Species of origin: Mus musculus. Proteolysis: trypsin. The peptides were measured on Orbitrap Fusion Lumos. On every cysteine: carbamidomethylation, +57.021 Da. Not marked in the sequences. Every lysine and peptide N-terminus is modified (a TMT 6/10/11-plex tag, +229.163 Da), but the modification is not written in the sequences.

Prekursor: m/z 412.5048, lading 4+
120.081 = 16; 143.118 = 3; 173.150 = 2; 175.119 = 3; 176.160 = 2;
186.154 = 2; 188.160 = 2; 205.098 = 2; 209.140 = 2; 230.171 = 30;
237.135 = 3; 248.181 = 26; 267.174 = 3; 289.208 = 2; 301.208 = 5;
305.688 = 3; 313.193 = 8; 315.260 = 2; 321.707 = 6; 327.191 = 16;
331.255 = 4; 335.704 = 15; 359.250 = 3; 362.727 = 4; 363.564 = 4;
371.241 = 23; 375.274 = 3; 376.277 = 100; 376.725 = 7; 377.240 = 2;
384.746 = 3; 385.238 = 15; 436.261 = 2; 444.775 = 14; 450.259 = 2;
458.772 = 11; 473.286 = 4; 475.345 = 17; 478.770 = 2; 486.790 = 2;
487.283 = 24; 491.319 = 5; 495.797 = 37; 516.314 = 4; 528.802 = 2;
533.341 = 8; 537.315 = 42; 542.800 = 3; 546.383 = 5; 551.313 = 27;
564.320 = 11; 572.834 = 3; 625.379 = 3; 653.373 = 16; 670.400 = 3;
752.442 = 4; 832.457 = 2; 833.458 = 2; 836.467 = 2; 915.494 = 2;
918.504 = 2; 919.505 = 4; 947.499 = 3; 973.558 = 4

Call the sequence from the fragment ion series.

Precursor m/z = 412.5048, charge = 4+, neutral mass = 1645.990 Da.

y ions read from the C-terminal end; the starting point is water plus a proton (19.018):
y1 376.277: +357.259 = K(+229.16)
y2 475.345: +99.068 = V
y3 546.383: +71.038 = A
Delta mass, final y ion to intact peptide (MH+): 1100.61 = a gap that this step does not resolve

The b ladder begins at 1.007 (a proton) and is read from the N-terminus:
b1 377.240: +376.233 = F with the terminal +229.16
b2 533.341: +156.101 = R
b3 670.400: +137.059 = H
b? 973.558: +303.158 = a gap that could be F + R

From b 973.558, y 546.383 and the neutral mass: 128.06 = Q

From these steps alone: FRH[303.158]QAVK.

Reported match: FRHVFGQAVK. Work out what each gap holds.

303.158: VFG, 303.158 by calculation
Its calculated mass is 1645.982 Da, and the precursor gives 1645.990.

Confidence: confident
Assigned peaks: 376.28 -> y1, 475.35 -> y2, 546.38 -> y3, 377.24 -> b1, 533.34 -> b2, 267.17 -> b2^2, 670.40 -> b3, 335.70 -> b3^2, 385.24 -> b4^2, 458.77 -> b5^2, 973.56 -> b6, 487.28 -> b6^2, 551.31 -> b7^2, 359.25 -> y1-NH3, 516.31 -> b2-NH3, 653.37 -> b3-NH3, 327.19 -> b3-NH3^2, 752.44 -> b4-NH3, 376.73 -> b4-NH3^2, 450.26 -> b5-NH3^2, 478.77 -> b6-NH3^2, 542.80 -> b7-NH3^2, 205.10 -> internal FG, 209.14 -> internal HV-CO, 237.14 -> internal HV, 120.08 -> imm(F), 230.17 -> whole tag